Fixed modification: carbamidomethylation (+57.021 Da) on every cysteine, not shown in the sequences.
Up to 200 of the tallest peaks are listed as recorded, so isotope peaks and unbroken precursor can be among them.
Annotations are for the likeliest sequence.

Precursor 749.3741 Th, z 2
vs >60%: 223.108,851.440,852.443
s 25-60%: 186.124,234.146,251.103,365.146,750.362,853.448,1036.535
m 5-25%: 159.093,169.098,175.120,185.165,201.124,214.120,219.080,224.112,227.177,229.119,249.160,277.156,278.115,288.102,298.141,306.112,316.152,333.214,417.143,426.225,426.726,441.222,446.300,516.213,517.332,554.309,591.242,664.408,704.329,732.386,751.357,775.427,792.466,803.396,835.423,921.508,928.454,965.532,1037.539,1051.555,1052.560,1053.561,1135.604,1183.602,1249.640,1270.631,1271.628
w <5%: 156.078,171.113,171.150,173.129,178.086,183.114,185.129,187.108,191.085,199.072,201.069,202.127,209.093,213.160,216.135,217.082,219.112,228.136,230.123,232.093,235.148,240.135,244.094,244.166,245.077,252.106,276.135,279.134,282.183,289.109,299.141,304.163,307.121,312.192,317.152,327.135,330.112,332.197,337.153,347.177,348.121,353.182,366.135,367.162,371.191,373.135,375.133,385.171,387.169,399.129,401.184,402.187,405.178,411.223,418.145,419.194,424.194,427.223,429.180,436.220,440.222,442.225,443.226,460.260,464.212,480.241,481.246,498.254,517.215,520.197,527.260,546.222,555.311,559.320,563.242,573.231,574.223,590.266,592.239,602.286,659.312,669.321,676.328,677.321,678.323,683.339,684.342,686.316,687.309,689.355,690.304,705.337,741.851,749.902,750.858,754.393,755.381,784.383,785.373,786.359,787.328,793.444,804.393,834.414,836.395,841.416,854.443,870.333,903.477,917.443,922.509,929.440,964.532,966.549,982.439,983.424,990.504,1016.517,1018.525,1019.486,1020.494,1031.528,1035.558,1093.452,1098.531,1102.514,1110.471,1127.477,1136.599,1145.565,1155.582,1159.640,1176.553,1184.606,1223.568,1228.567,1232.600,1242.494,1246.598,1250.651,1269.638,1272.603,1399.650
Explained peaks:
y(1) 175.120
a(2) 201.124
a(2) 13C 202.127
b(2) 229.119
b(2) 13C 230.123
internal IPA 282.183
internal SMS-18 288.102
internal SMS-18 13C 289.109
b(3)-18 298.141
y(2) 304.163
internal SMS 306.112
b(3) 316.152
b(3) 13C 317.152
internal ESM-18 330.112
internal ESM 348.121
internal IPAE 411.223
internal SMSI 419.194
y(3)-17 424.194
y(7)^2+ 426.225
b(4)-18 429.180
y(3) 441.222
y(3) 13C 442.225
b(5)-18 516.213
b(5)-18 13C 517.215
y(4) 554.309
y(4) 13C 555.311
y(6) 754.393
y(7)-17 834.414
y(7)-17 13C 835.423
y(7) 851.440
y(8) 964.532
y(9) 1051.555
y(11) 1269.638
Putative peptide: VESMSIPAEIHER, high
PTMs: none; Molecular formula: C63H104N18O22S; Calculated monoisotopic mass: 1496.7293 Da; Precursor error: +2.9 ppm; Bonds covered: 10 of 12; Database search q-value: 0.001

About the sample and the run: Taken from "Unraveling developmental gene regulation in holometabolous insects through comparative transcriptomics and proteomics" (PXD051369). Organism(s): Bombyx mori. Peptides were generated by digestion with trypsin. Spectra from Orbitrap Exploris 480, fragmentation method HCD.